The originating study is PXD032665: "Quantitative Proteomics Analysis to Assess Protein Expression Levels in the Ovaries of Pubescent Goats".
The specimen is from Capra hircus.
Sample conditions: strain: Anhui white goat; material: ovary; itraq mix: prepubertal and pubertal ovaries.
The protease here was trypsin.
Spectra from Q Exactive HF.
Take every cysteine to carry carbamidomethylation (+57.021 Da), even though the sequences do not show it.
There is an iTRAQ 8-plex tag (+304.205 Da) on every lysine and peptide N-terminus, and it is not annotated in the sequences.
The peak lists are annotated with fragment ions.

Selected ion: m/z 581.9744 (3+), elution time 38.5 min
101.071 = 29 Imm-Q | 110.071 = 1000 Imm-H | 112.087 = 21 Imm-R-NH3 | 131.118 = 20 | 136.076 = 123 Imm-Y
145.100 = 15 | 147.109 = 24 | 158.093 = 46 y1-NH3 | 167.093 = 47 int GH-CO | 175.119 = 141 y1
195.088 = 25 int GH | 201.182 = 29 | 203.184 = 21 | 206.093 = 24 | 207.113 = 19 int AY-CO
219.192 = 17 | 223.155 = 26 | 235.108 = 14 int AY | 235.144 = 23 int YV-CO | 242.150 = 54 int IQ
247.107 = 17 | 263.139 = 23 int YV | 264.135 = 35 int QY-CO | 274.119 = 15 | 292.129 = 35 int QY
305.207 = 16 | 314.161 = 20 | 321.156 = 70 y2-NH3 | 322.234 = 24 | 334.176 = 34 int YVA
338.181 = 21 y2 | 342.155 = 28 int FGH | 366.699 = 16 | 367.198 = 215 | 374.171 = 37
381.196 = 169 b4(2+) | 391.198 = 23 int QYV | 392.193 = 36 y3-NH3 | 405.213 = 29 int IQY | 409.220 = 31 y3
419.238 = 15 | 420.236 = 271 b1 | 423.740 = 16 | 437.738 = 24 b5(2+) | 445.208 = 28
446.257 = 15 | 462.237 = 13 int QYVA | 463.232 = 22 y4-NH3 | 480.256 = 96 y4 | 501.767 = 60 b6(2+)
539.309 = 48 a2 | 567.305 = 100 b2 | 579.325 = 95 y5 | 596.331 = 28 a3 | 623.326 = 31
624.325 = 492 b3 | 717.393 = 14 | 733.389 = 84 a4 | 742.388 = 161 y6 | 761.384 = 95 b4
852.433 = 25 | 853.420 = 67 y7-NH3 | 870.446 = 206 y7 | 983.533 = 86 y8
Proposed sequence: DFGHIQYVAAYR
Reliability: secure
Mods: only the fixed ones | Formula: C74[13C]7H118N21[15N]O21 | Theoretical neutral mass: 1742.9047 Da | Mass error: -1.9 ppm | Explained intensity: 86% | Bond coverage: 11 of 11 | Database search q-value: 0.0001 | Neutral mass: 1742.901 Da | Stretches of unproven order: none